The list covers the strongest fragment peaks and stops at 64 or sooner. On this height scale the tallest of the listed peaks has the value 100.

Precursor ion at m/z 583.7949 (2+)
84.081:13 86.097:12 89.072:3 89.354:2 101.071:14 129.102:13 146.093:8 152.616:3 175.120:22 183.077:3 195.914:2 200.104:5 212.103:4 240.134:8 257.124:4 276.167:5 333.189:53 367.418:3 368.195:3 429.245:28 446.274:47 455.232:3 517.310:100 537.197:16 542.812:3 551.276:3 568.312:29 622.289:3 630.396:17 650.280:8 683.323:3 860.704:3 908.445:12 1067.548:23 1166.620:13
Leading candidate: KEQC(+47.98)LALGTR
Confidence: fairly high
Close rivals: nothing close
Modified residues: trioxidation on C4
Calculated monoisotopic mass: 1165.5761 Da
Precursor mass error: -0.7 ppm
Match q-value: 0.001
Observed mass: 1165.575 Da
Peak assignments:
84.081 13 Imm-K-NH3
86.097 12 Imm-L/I
89.072 3 ?
89.354 2 ?
101.071 14 Imm-Q
129.102 13 ?
146.093 8 ?
152.616 3 ?
175.120 22 y1
183.077 3 ?
195.914 2 ?
200.104 5 ?
212.103 4 ?
240.134 8 b2-H2O
257.124 4 ?
276.167 5 y2
333.189 53 y3
367.418 3 ?
368.195 3 b3-H2O
429.245 28 y4-NH3
446.274 47 y4
455.232 3 y8^2+
517.310 100 y5
537.197 16 b4
542.812 3 ?
551.276 3 ?
568.312 29 ?
622.289 3 a5
630.396 17 y6
650.280 8 b5
683.323 3 ?
860.704 3 ?
908.445 12 ?
1067.548 23 ?
1166.620 13 ?

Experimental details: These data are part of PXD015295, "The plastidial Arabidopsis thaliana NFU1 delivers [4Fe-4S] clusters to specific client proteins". The material is from Arabidopsis thaliana. Proteolysis was carried out with trypsin. The mass spectrometer used for acquisition was Q Exactive. The software merged each recognised isotope cluster into one peak at charge 1.